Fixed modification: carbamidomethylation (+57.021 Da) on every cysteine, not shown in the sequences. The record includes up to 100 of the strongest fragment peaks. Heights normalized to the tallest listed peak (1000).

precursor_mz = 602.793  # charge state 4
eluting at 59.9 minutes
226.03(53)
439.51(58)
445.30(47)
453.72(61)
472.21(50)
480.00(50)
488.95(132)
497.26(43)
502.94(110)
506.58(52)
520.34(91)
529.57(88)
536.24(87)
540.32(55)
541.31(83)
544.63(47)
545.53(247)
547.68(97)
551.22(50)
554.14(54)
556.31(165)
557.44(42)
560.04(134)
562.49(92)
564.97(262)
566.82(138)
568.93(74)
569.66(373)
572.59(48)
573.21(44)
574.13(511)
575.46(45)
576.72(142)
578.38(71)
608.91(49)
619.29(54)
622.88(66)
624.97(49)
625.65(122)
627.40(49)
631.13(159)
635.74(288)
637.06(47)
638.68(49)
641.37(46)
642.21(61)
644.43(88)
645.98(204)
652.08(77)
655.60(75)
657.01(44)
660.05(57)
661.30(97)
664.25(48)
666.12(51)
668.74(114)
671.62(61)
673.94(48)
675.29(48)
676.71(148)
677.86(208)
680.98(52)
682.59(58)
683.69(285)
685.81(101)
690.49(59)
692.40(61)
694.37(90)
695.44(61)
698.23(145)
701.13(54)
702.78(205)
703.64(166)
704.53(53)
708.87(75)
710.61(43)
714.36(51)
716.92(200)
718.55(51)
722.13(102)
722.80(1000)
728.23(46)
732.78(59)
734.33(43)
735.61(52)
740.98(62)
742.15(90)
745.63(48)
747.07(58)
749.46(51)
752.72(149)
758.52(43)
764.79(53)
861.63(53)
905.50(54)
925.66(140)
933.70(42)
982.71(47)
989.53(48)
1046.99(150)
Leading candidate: DKPRGFGFVNYANHECAQKAV
Est. probability: 0.99
Modifications: only the fixed ones
Elemental formula: C106H158N32O31S
Matched intensity: 23%
Cleavages seen: 8 of 20
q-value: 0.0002
Stretches of unproven order: D1-K2, P3-R4, G5-F8, Y11-A12, N13-A17, K19-V21
Marked peaks:
  445.30 y4+
  497.26 b4+
  502.94 b9++
  536.24 b5-H2O+
  560.04 b10++
  645.98 y11++
  676.71 b12++
  698.23 b18+++
  702.78 y12++
  722.80 y19+++
  752.72 y13++
  905.50 b8+

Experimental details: The analysed material came from Schizosaccharomyces pombe OY26. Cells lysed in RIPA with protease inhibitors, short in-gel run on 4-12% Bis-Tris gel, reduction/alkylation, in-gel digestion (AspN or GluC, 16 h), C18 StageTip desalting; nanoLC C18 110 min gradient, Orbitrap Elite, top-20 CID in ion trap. The sample: strain: oy26; material: whole cell lysate; extract: in-gel digest with AspN. The digesting enzyme was Asp-N. Acquisition details: instrument LTQ Orbitrap Elite, fragmentation CID. Low-resolution MS/MS; allow 0.5 m/z on fragment masses.